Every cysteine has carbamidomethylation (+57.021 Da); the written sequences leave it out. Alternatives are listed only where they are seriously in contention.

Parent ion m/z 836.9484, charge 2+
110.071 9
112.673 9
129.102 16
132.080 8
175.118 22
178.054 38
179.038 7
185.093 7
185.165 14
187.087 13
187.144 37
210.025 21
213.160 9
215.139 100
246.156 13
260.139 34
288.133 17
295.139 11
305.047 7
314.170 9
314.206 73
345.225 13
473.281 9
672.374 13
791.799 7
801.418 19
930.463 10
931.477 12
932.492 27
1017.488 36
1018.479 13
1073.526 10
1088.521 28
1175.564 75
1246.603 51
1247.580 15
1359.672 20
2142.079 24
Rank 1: TLVIASASEQ(deam)QAQVAR (confidence 0.95)
PTMs: deamidation on Q10; Formula: C70H121N21O26; Monoisotopic mass: 1671.8792 Da; Matched intensity: 63%; Measured neutral mass: 1671.882 Da
Annotated peaks: 175.12 (y1), 185.17 (int LV-CO), 187.14 (a2), 213.16 (int LV), 215.14 (b2), 246.16 (y2), 314.21 (b3), 345.23 (y3), 473.28 (y4), 672.37 (y6), 801.42 (y7), 930.46 (y8), 1017.49 (y9), 1088.52 (y10), 1175.56 (y11), 1246.60 (y12), 1359.67 (y13)

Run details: Enzyme: trypsin. The data come from Orbitrap Fusion. Peaks come from MaxQuant's processed lists, in which most multiply charged fragments are given as 1+.